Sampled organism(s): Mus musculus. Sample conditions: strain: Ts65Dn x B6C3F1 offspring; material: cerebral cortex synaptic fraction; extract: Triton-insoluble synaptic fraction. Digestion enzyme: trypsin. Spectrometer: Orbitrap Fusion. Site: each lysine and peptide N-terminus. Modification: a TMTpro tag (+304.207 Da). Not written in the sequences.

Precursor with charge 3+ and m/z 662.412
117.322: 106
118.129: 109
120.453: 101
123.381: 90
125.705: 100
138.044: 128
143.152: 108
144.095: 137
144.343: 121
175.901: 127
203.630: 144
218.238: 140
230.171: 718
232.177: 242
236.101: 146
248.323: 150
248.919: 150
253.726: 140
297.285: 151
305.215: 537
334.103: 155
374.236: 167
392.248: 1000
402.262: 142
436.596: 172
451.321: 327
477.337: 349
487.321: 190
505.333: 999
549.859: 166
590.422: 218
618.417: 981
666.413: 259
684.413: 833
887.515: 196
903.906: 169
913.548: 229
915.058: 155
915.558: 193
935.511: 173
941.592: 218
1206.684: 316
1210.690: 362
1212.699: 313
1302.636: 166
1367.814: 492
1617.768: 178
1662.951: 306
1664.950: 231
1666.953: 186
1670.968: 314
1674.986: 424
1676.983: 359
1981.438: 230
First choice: SILPGDKTNK (99%)
Elemental formula: C70[13C]21H156N16[15N]6O25; Intensity explained: 44%; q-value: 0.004; Protein match: Serine/threonine-protein kinase PAK 1 (Pak1, O88643); Organism: Mus musculus; Neutral mass: 1984.214 Da
Peak annotations: 392.248 b(1), 505.333 b(2), 618.417 b(3), 684.413 y(7)^2, 305.215 cleaved tag, 1367.814 y(7), 477.337 a(2), 451.321 y(1), 666.413 y(3), 590.422 a(3), 887.515 b(6), 487.321 b(2)-H2O, 549.859 y(4)^2